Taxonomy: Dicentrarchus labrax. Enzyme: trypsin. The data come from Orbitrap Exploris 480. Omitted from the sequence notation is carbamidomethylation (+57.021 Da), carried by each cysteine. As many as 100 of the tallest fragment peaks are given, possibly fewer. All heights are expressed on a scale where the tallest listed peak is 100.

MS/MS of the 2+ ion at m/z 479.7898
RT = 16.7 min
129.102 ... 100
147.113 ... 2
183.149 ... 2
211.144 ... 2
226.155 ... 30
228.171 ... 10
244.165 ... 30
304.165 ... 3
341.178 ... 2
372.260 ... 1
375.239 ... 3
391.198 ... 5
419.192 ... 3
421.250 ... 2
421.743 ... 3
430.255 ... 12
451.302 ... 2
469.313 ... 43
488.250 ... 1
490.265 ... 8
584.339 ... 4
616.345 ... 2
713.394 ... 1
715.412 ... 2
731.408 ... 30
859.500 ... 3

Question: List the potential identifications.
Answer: VKFDPKPK, almost certain

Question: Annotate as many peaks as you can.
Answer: [(129.102, "y1-H2O"), (469.313, "y4"), (731.408, "y6"), (244.165, "y2"), (226.155, "y2-H2O"), (430.255, "y7(2+)"), (228.171, "b2"), (490.265, "b4"), (391.198, "int(KFD)"), (584.339, "y5"), (421.743, "y7-NH3(2+)"), (859.500, "y7"), (375.239, "b3"), (147.113, "y1"), (451.302, "y4-H2O"), (421.250, "y7-H2O(2+)"), (715.412, "b6"), (211.144, "b2-NH3"), (372.260, "y3"), (488.250, "int(KFDP)"), (713.394, "y6-H2O")]

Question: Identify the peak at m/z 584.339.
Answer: Peak at m/z 584.339, assigned y5: the last 5 residues (DPKPK), charge 1+.

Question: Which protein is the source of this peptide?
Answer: Serpin peptidase inhibitor, clade G (C1 inhibitor), member 1 (serping1, A0A8C4IUI1), residues 400 to 407.